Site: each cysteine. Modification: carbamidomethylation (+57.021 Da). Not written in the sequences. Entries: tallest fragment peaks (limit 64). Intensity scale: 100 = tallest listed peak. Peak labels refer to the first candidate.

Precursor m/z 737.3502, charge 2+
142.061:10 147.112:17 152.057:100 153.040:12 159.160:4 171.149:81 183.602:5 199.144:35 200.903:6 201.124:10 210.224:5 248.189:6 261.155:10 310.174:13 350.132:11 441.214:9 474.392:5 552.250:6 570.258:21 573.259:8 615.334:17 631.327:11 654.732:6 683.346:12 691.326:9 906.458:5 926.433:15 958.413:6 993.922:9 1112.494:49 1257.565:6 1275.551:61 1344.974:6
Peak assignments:
y1: 147.112
a2: 171.149
b2: 199.144
y2: 310.174
int(YGE): 350.132
y3: 441.214
y4-H2O: 552.250
y4: 570.258
y5: 683.346
y7: 926.433
y9: 1112.494
y10-H2O: 1257.565
y10: 1275.551
Proposed sequence: VVYGENEIEMYK [confident]
Molecular formula: C66H100N14O22S; Error: +0.1 ppm; Bond coverage: 8 of 11; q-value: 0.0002; From protein: Vitellogenin-6 (vit-6, P18948); Location: 1399-1410; Precursor neutral mass: 1472.686 Da; Residues whose order the peaks leave open: G4-E5, N6-E7

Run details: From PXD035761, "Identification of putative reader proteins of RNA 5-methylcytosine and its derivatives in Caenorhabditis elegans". The sample was obtained from Caenorhabditis elegans. Conditions of this sample: material: whole worm lysate, RNA bait pulldown; time: gravid adult; medium: NGM plates with E. coli HB101. Proteins were proteolysed with trypsin. The instrument in this experiment was Q Exactive. Note that fragments of known charge are reported as if singly charged.